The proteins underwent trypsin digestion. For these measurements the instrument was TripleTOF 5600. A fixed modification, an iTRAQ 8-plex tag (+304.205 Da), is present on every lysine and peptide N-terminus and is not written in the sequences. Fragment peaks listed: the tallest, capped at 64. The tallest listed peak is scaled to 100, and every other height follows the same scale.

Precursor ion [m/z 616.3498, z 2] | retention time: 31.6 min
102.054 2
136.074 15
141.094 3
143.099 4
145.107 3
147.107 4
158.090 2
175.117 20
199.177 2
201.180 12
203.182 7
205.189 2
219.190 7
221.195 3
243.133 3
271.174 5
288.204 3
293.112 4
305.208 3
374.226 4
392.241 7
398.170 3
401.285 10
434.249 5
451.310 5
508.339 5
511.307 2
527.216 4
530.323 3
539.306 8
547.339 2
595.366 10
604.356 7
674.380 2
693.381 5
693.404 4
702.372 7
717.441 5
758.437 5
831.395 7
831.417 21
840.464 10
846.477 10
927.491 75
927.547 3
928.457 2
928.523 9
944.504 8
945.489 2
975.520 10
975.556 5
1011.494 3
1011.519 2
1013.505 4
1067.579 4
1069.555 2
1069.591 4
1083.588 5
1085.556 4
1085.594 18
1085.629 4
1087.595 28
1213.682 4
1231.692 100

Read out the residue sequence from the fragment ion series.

Neutral mass 1230.685 Da (precursor m/z 616.3498, 2+).

We read the y series from the C-terminus, starting from water plus a proton (19.018):
y1 175.117: +156.099 = R
y2 288.204: +113.087 = L/I
y3 401.285: +113.081 = L/I
y4 530.323: +129.038 = E
y5 693.404: +163.081 = Y
y6 840.464: +147.060 = F
Delta (MH+ - last y): 391.23 = S with the terminal +304.21

The b series is read from the N-terminus and starts from a proton (1.007):
b1 392.241: +391.234 = S with the terminal +304.21
b2 539.306: +147.065 = F
b3 702.372: +163.066 = Y
b4 831.417: +129.045 = E
b5 944.504: +113.087 = L/I
The whole peptide (MH+ - H2O) lies 269.18 above the last b ion, matching a mass that would fit L/I + R

The match is the peptide SFYELIR. Its calculated mass is 1230.692 Da. These steps cannot tell L from I.

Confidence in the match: almost certain, 99%
Peaks accounted for: immonium E at 102.054; immonium Y at 136.074; y1-NH3 at 158.090; y1 at 175.117; y2-NH3 at 271.174; y2 at 288.204; b1 at 392.241; y3 at 401.285; a2 at 511.307; y4 at 530.323; b2 at 539.306; a3 at 674.380; y5 at 693.404; b3 at 702.372; b4 at 831.417; y6 at 840.464; b5 at 944.504; precursor at 1231.692